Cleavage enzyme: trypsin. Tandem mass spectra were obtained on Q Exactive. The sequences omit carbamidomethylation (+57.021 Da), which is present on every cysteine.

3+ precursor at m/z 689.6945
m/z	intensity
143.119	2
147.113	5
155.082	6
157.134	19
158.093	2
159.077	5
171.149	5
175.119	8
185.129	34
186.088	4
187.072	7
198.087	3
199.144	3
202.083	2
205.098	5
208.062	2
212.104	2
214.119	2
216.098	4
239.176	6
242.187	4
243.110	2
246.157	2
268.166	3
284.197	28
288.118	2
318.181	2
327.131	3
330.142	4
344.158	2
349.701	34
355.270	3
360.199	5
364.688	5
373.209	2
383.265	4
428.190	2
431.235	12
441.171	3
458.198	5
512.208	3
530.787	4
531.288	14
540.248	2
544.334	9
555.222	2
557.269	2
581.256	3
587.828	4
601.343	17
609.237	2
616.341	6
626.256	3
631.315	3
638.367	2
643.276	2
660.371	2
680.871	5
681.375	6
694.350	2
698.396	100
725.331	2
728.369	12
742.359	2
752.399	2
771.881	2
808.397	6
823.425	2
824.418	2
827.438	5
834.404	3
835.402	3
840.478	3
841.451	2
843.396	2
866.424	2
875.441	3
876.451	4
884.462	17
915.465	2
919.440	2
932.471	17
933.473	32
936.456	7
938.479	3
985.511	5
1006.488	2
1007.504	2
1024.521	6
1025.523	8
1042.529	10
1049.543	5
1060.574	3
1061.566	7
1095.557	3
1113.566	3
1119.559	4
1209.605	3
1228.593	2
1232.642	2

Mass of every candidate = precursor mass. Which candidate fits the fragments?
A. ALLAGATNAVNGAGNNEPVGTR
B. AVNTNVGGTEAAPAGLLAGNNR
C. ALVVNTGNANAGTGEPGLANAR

Answer: C
Per candidate, the matched b and y ions number 2 for A, 2 for B and 15 for C.

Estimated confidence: very high
Explained peaks: 155.082 internal PG, 157.134 a2, 158.093 y1-NH3, 159.077 internal TG, 171.149 internal VV-CO, 175.119 y1, 185.129 b2, 186.088 internal NA, 187.072 internal GE, 198.087 internal NT-H2O, 199.144 internal VV, 214.119 internal VN, 216.098 internal NT, 243.110 internal GNA, 246.157 y2, 268.166 internal PGL, 284.197 b3, 288.118 internal TGE, 344.158 internal TGNA, 349.701 y7(2+), 355.270 a4, 360.199 y3, 383.265 b4, 431.235 y4, 601.343 y6, 681.375 y7-NH3, 698.396 y7, 752.399 b8-NH3, 823.425 b9-NH3, 827.438 y8, 884.462 y9, 985.511 y10, 1024.521 y11-H2O, 1025.523 y11-H2O iso1, 1042.529 y11, 1095.557 y12-H2O, 1113.566 y12, 1209.605 y13-H2O